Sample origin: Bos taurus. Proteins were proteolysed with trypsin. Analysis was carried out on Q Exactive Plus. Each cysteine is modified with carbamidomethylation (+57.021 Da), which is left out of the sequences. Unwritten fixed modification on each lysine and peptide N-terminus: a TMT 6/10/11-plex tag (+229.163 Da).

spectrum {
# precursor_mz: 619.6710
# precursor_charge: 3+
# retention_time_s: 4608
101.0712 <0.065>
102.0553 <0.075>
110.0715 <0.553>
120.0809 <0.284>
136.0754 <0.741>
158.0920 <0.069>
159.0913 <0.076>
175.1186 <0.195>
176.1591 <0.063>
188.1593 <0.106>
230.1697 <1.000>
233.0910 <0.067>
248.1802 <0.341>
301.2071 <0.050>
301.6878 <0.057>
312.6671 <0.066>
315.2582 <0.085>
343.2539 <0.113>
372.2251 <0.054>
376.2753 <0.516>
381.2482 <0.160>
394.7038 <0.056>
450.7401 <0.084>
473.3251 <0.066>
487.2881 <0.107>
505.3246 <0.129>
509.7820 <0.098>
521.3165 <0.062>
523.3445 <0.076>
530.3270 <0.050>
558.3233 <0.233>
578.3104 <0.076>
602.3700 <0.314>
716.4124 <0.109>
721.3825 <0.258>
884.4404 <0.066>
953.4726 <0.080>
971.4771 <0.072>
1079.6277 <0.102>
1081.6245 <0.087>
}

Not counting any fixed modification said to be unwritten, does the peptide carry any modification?
Modifications to report: none.

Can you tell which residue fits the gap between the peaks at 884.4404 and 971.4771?
A residue mass of 87.0320, that of serine (S), matches the observed gap of 87.0367.

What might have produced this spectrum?
  AWAYYSAVNPEK - 99%

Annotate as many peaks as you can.
ion	m/z
immonium E	102.0553
immonium Y	136.0754
immonium W	159.0913
intact tag	230.1697
b1	301.2071
y3^2	301.6878
y1	376.2753
b2	487.2881
y2	505.3246
a3	530.3270
b3	558.3233
y3	602.3700
y4	716.4124
b4	721.3825
b5	884.4404
b6-18	953.4726
b6	971.4771

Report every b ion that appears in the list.
b1, b2, b3, b4, b5 and b6.

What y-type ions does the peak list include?
y1, y2, y3 and y4.

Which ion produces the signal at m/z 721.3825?
m/z 721.3825 is identified as b4, representing the first 4 residues (AWAY), charge 1+.